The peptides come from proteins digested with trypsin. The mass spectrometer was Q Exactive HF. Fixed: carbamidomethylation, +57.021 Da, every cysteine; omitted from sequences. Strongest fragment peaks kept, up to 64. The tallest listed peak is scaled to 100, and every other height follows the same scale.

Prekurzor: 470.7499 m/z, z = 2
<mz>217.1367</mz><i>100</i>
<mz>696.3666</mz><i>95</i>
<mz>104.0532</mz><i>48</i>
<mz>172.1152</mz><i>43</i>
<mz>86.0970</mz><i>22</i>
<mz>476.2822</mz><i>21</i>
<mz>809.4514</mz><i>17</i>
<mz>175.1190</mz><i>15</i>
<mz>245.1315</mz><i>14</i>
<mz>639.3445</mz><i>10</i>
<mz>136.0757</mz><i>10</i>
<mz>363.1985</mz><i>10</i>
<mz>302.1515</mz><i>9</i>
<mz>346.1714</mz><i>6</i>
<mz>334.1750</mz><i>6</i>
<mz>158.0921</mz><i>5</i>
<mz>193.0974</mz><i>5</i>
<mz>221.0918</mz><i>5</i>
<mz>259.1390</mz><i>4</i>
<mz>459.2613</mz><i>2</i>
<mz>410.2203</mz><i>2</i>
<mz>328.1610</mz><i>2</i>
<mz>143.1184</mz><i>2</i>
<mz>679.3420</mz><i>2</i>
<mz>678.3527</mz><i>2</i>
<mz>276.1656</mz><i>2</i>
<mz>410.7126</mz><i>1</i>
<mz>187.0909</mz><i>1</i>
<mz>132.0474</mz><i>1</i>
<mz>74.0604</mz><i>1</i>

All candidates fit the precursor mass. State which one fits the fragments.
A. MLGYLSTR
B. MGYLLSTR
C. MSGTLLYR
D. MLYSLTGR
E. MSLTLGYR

A - MLGYLSTR. Looking at matched b and y ions, we get 9 for A, 5 for B, 2 for C, 4 for D and 2 for E.

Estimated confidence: 0.99
Fragment annotation: y1 = 175.12 | y2 = 276.17 | y3 = 363.20 | y4 = 476.28 | y5 = 639.34 | y6 = 696.37 | y7 = 809.45 | b2 = 245.13 | b3 = 302.15 | y1-NH3 = 158.09 | y2-NH3 = 259.14 | y3-NH3 = 346.17 | y6-H2O = 678.35 | y6-NH3 = 679.34 | a2 = 217.14 | GY-CO internal = 193.10 | GY internal = 221.09 | LGY internal = 334.18 | imm T = 74.06 | imm L/I = 86.10 | imm M = 104.05 | imm Y = 136.08